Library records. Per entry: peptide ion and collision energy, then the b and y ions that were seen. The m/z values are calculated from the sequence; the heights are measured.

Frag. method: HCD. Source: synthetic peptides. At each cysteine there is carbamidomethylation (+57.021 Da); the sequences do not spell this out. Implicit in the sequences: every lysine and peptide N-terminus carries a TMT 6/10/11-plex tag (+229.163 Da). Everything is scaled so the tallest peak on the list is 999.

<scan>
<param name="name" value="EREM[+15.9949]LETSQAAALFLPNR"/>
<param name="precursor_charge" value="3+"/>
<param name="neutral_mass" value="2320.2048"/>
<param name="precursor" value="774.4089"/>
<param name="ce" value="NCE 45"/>
<peaks>
<p mz="175.119" intensity="999" annotation="y_1"/>
<p mz="258.161" intensity="257" annotation="b_2++"/>
<p mz="289.162" intensity="54" annotation="y_2"/>
<p mz="322.682" intensity="257" annotation="b_3++"/>
<p mz="359.213" intensity="338" annotation="b_1"/>
<p mz="386.215" intensity="932" annotation="y_3"/>
<p mz="396.200" intensity="40" annotation="b_4++"/>
<p mz="499.299" intensity="432" annotation="y_4"/>
<p mz="517.263" intensity="122" annotation="b_6++"/>
<p mz="567.787" intensity="27" annotation="b_7++"/>
<p mz="611.303" intensity="135" annotation="b_8++"/>
<p mz="646.367" intensity="675" annotation="y_5"/>
<p mz="675.332" intensity="324" annotation="b_9++"/>
<p mz="710.851" intensity="270" annotation="b_10++"/>
<p mz="746.369" intensity="149" annotation="b_11++"/>
<p mz="759.451" intensity="378" annotation="y_6"/>
<p mz="781.888" intensity="40" annotation="b_12++"/>
<p mz="830.488" intensity="486" annotation="y_7"/>
<p mz="901.525" intensity="513" annotation="y_8"/>
<p mz="972.562" intensity="446" annotation="y_9"/>
<p mz="1033.519" intensity="40" annotation="b_6"/>
<p mz="1100.621" intensity="149" annotation="y_10"/>
<p mz="1187.653" intensity="203" annotation="y_11"/>
<p mz="1288.701" intensity="95" annotation="y_12"/>
</peaks>
</scan>

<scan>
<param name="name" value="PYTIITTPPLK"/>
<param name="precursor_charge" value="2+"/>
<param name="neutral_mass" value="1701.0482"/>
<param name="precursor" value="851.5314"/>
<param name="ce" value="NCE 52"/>
<peaks>
<p mz="327.223" intensity="80" annotation="b_1"/>
<p mz="376.276" intensity="539" annotation="y_1"/>
<p mz="489.360" intensity="100" annotation="y_2"/>
<p mz="490.286" intensity="809" annotation="b_2"/>
<p mz="586.413" intensity="410" annotation="y_3"/>
<p mz="591.334" intensity="999" annotation="b_3"/>
<p mz="683.465" intensity="220" annotation="y_4"/>
<p mz="704.418" intensity="320" annotation="b_4"/>
<p mz="817.502" intensity="80" annotation="b_5"/>
<p mz="918.550" intensity="20" annotation="b_6"/>
</peaks>
</scan>

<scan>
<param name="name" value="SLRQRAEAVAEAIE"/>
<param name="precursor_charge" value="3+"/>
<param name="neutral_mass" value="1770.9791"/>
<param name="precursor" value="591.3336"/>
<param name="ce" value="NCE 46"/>
<peaks>
<p mz="148.060" intensity="779" annotation="y_1"/>
<p mz="261.145" intensity="230" annotation="y_2"/>
<p mz="293.697" intensity="50" annotation="b_3++"/>
<p mz="317.202" intensity="140" annotation="b_1"/>
<p mz="357.727" intensity="20" annotation="b_4++"/>
<p mz="430.286" intensity="80" annotation="b_2"/>
<p mz="435.777" intensity="160" annotation="b_5++"/>
<p mz="471.296" intensity="100" annotation="b_6++"/>
<p mz="535.817" intensity="789" annotation="b_7++"/>
<p mz="571.336" intensity="699" annotation="b_8++"/>
<p mz="620.870" intensity="769" annotation="b_9++"/>
<p mz="656.388" intensity="619" annotation="b_10++"/>
<p mz="720.910" intensity="999" annotation="b_11++"/>
<p mz="756.428" intensity="60" annotation="b_12++"/>
</peaks>
</scan>

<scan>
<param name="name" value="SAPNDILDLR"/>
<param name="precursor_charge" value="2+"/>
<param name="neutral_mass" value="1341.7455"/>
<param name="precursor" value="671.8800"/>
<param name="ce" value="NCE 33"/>
<peaks>
<p mz="175.119" intensity="110" annotation="y_1"/>
<p mz="288.203" intensity="999" annotation="y_2"/>
<p mz="317.202" intensity="80" annotation="b_1"/>
<p mz="388.239" intensity="160" annotation="b_2"/>
<p mz="403.230" intensity="20" annotation="y_3"/>
<p mz="516.314" intensity="10" annotation="y_4"/>
<p mz="599.335" intensity="20" annotation="b_4"/>
<p mz="629.398" intensity="160" annotation="y_5"/>
<p mz="714.362" intensity="300" annotation="b_5"/>
<p mz="827.446" intensity="60" annotation="b_6"/>
<p mz="940.530" intensity="30" annotation="b_7"/>
<p mz="955.521" intensity="70" annotation="y_8"/>
<p mz="1026.558" intensity="30" annotation="y_9"/>
<p mz="1055.557" intensity="410" annotation="b_8"/>
<p mz="1168.641" intensity="20" annotation="b_9"/>
</peaks>
</scan>

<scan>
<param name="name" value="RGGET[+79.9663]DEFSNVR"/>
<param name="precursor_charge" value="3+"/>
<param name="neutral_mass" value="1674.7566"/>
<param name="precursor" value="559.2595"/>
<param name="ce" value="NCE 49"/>
<peaks>
<p mz="175.119" intensity="999" annotation="y_1"/>
<p mz="193.639" intensity="70" annotation="b_1++"/>
<p mz="222.150" intensity="40" annotation="b_2++"/>
<p mz="250.661" intensity="60" annotation="b_3++"/>
<p mz="274.187" intensity="110" annotation="y_2"/>
<p mz="315.182" intensity="130" annotation="b_4++"/>
<p mz="386.271" intensity="70" annotation="b_1"/>
<p mz="388.230" intensity="120" annotation="y_3"/>
<p mz="475.262" intensity="380" annotation="y_4"/>
<p mz="500.314" intensity="50" annotation="b_3"/>
<p mz="622.331" intensity="230" annotation="y_5"/>
<p mz="751.373" intensity="150" annotation="y_6"/>
<p mz="866.400" intensity="80" annotation="y_7"/>
</peaks>
</scan>

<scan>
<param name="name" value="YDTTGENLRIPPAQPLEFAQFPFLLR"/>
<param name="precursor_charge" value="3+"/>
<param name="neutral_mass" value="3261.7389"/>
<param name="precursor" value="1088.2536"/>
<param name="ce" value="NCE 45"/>
<peaks>
<p mz="175.119" intensity="879" annotation="y_1"/>
<p mz="288.203" intensity="110" annotation="y_2"/>
<p mz="393.234" intensity="320" annotation="b_1"/>
<p mz="401.287" intensity="90" annotation="y_3"/>
<p mz="508.260" intensity="999" annotation="b_2"/>
<p mz="548.355" intensity="40" annotation="y_4"/>
<p mz="609.308" intensity="330" annotation="b_3"/>
<p mz="640.328" intensity="350" annotation="b_9++"/>
<p mz="645.408" intensity="350" annotation="y_5"/>
<p mz="696.870" intensity="170" annotation="b_10++"/>
<p mz="710.356" intensity="310" annotation="b_4"/>
<p mz="745.396" intensity="80" annotation="b_11++"/>
<p mz="767.377" intensity="330" annotation="b_5"/>
<p mz="792.477" intensity="150" annotation="y_6"/>
<p mz="829.441" intensity="230" annotation="b_13++"/>
<p mz="893.470" intensity="609" annotation="b_14++"/>
<p mz="896.420" intensity="470" annotation="b_6"/>
<p mz="920.535" intensity="130" annotation="y_7"/>
<p mz="936.014" intensity="40" annotation="y_16++"/>
<p mz="941.997" intensity="60" annotation="b_15++"/>
<p mz="991.572" intensity="200" annotation="y_8"/>
<p mz="998.539" intensity="100" annotation="b_16++"/>
<p mz="1010.463" intensity="589" annotation="b_7"/>
<p mz="1063.060" intensity="230" annotation="b_17++"/>
<p mz="1123.547" intensity="230" annotation="b_8"/>
<p mz="1136.594" intensity="90" annotation="b_18++"/>
<p mz="1138.641" intensity="310" annotation="y_9"/>
<p mz="1267.683" intensity="150" annotation="y_10"/>
<p mz="1279.648" intensity="90" annotation="b_9"/>
<p mz="1380.767" intensity="50" annotation="y_11"/>
<p mz="1392.732" intensity="50" annotation="b_10"/>
<p mz="1477.820" intensity="340" annotation="y_12"/>
<p mz="1676.916" intensity="40" annotation="y_14"/>
<p mz="1871.021" intensity="110" annotation="y_16"/>
</peaks>
</scan>

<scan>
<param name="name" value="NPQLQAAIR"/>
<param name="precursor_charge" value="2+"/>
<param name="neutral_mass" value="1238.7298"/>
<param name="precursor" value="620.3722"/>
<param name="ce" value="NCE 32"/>
<peaks>
<p mz="175.119" intensity="500" annotation="y_1"/>
<p mz="288.203" intensity="20" annotation="y_2"/>
<p mz="344.213" intensity="849" annotation="b_1"/>
<p mz="359.240" intensity="20" annotation="y_3"/>
<p mz="430.277" intensity="40" annotation="y_4"/>
<p mz="448.769" intensity="30" annotation="y_8++"/>
<p mz="558.336" intensity="40" annotation="y_5"/>
<p mz="569.324" intensity="160" annotation="b_3"/>
<p mz="671.420" intensity="80" annotation="y_6"/>
<p mz="682.409" intensity="100" annotation="b_4"/>
<p mz="799.478" intensity="40" annotation="y_7"/>
<p mz="810.467" intensity="120" annotation="b_5"/>
<p mz="881.504" intensity="120" annotation="b_6"/>
<p mz="896.531" intensity="999" annotation="y_8"/>
<p mz="952.541" intensity="250" annotation="b_7"/>
<p mz="1065.625" intensity="150" annotation="b_8"/>
</peaks>
</scan>

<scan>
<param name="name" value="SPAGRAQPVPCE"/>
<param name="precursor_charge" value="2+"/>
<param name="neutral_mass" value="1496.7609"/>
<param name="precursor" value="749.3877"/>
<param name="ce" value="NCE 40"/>
<peaks>
<p mz="308.091" intensity="549" annotation="y_2"/>
<p mz="317.202" intensity="569" annotation="b_1"/>
<p mz="385.230" intensity="50" annotation="b_6++"/>
<p mz="405.144" intensity="999" annotation="y_3"/>
<p mz="414.255" intensity="10" annotation="b_2"/>
<p mz="449.259" intensity="230" annotation="b_7++"/>
<p mz="485.292" intensity="110" annotation="b_3"/>
<p mz="497.785" intensity="410" annotation="b_8++"/>
<p mz="504.212" intensity="20" annotation="y_4"/>
<p mz="542.314" intensity="60" annotation="b_4"/>
<p mz="547.319" intensity="270" annotation="b_9++"/>
<p mz="595.846" intensity="50" annotation="b_10++"/>
<p mz="601.265" intensity="50" annotation="y_5"/>
<p mz="675.861" intensity="40" annotation="b_11++"/>
<p mz="698.415" intensity="50" annotation="b_5"/>
<p mz="769.452" intensity="60" annotation="b_6"/>
<p mz="897.510" intensity="80" annotation="b_7"/>
<p mz="994.563" intensity="30" annotation="b_8"/>
<p mz="1013.483" intensity="20" annotation="y_9"/>
<p mz="1084.520" intensity="30" annotation="y_10"/>
<p mz="1093.632" intensity="100" annotation="b_9"/>
<p mz="1181.573" intensity="310" annotation="y_11"/>
</peaks>
</scan>